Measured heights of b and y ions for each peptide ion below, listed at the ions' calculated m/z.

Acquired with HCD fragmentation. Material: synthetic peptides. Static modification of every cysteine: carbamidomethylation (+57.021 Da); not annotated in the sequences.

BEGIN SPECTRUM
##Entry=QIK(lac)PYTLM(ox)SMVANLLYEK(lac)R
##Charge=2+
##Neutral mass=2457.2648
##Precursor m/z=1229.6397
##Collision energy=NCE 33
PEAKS
#1 (175.119, 40) (y1)
#2 (242.150, 44) (b2)
#3 (375.235, 41) (y2)
#4 (442.266, 83) (b3)
#5 (504.278, 35) (y3)
#6 (667.341, 64) (y4)
#7 (780.425, 31) (y5)
#8 (1007.552, 30) (y7)
#9 (1078.589, 100) (y8)
#10 (1177.658, 55) (y9)
#11 (1308.698, 24) (y10)
#12 (1395.730, 69) (y11)
#13 (1542.766, 20) (y12)
#14 (1756.897, 33) (y14)
END SPECTRUM

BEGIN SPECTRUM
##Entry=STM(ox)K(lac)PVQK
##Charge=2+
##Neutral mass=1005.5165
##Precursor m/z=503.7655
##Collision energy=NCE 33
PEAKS
#1 (147.113, 25) (y1)
#2 (189.087, 23) (b2)
#3 (275.171, 18) (y2)
#4 (336.122, 4) (b3)
#5 (374.240, 5) (y3)
#6 (409.726, 15) (y6²⁺)
#7 (460.250, 10) (y7²⁺)
#8 (471.293, 100) (y4)
#9 (536.238, 6) (b4)
#10 (671.409, 58) (y5)
#11 (818.444, 41) (y6)
END SPECTRUM

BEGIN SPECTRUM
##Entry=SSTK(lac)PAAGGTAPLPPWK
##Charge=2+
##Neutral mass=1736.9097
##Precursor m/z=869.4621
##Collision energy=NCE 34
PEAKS
#1 (147.113, 6) (y1)
#2 (175.071, 5) (b2)
#3 (333.192, 3) (y2)
#4 (430.245, 9) (y3)
#5 (476.235, 4) (b4)
#6 (512.285, 18) (y10²⁺)
#7 (527.298, 100) (y4)
#8 (583.322, 17) (y12²⁺)
#9 (631.848, 6) (y13²⁺)
#10 (715.362, 4) (b7)
#11 (737.434, 22) (y6)
#12 (808.472, 6) (y7)
#13 (966.541, 7) (y9)
#14 (1023.562, 22) (y10)
#15 (1094.599, 21) (y11)
#16 (1165.636, 10) (y12)
#17 (1262.689, 94) (y13)
#18 (1462.805, 3) (y14)
END SPECTRUM

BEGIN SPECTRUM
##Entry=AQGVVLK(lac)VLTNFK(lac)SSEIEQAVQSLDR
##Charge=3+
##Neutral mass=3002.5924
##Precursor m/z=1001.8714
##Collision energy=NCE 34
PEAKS
#1 (175.119, 100) (y1)
#2 (200.103, 33) (b2)
#3 (257.124, 36) (b3)
#4 (290.146, 29) (y2)
#5 (356.193, 24) (b4)
#6 (403.230, 24) (y3)
#7 (455.261, 21) (b5)
#8 (490.262, 64) (y4)
#9 (568.345, 18) (b6)
#10 (618.321, 61) (y5)
#11 (717.389, 90) (y6)
#12 (768.461, 33) (b7)
#13 (788.426, 50) (y7)
#14 (867.530, 18) (b8)
#15 (916.485, 48) (y8)
#16 (1045.527, 90) (y9)
#17 (1158.611, 65) (y10)
#18 (1193.647, 16) (b21²⁺)
#19 (1287.654, 25) (y11)
#20 (1374.686, 34) (y12)
#21 (1461.718, 62) (y13)
END SPECTRUM

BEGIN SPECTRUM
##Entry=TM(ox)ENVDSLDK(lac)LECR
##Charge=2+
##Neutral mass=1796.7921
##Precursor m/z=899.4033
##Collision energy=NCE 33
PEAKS
#1 (175.119, 100) (y1)
#2 (249.090, 61) (b2)
#3 (492.176, 19) (b4)
#4 (591.244, 26) (b5)
END SPECTRUM

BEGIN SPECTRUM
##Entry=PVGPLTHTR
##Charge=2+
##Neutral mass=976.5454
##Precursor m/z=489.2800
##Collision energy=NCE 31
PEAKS
#1 (175.119, 13) (y1)
#2 (197.128, 23) (b2)
#3 (254.150, 13) (b3)
#4 (257.640, 1) (y4²⁺)
#5 (276.167, 4) (y2)
#6 (314.182, 1) (y5²⁺)
#7 (351.203, 1) (b4)
#8 (362.709, 11) (y6²⁺)
#9 (391.219, 26) (y7²⁺)
#10 (413.226, 10) (y3)
#11 (440.754, 8) (y8²⁺)
#12 (464.287, 1) (b5)
#13 (514.273, 11) (y4)
#14 (565.334, 1) (b6)
#15 (627.357, 4) (y5)
#16 (724.410, 16) (y6)
#17 (781.432, 100) (y7)
#18 (803.441, 1) (b8)
#19 (880.500, 21) (y8)
END SPECTRUM

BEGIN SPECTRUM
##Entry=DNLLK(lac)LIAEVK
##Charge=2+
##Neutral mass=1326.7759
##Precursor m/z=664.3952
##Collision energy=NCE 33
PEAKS
#1 (147.113, 25) (y1)
#2 (230.077, 100) (b2)
#3 (246.181, 22) (y2)
#4 (343.161, 50) (b3)
#5 (375.224, 9) (y3)
#6 (446.261, 33) (y4)
#7 (456.245, 9) (b4)
#8 (493.318, 8) (y8²⁺)
#9 (559.345, 30) (y5)
#10 (656.361, 8) (b5)
#11 (672.429, 48) (y6)
#12 (872.545, 67) (y7)
#13 (985.629, 39) (y8)
#14 (1098.713, 7) (y9)
END SPECTRUM

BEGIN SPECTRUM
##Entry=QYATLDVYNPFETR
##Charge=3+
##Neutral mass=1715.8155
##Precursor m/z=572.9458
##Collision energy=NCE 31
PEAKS
#1 (175.119, 50) (y1)
#2 (203.108, 8) (y3²⁺)
#3 (276.167, 16) (y2)
#4 (292.129, 6) (b2)
#5 (325.169, 28) (y5²⁺)
#6 (363.166, 9) (b3)
#7 (405.209, 10) (y3)
#8 (464.214, 1) (b4)
#9 (552.278, 16) (y4)
#10 (649.330, 100) (y5)
#11 (692.325, 10) (b6)
#12 (763.373, 31) (y6)
#13 (791.393, 5) (b7)
#14 (926.437, 16) (y7)
#15 (954.457, 4) (b8)
#16 (1068.500, 1) (b9)
#17 (1140.532, 1) (y9)
#18 (1253.616, 1) (y10)
#19 (1312.621, 1) (b11)
END SPECTRUM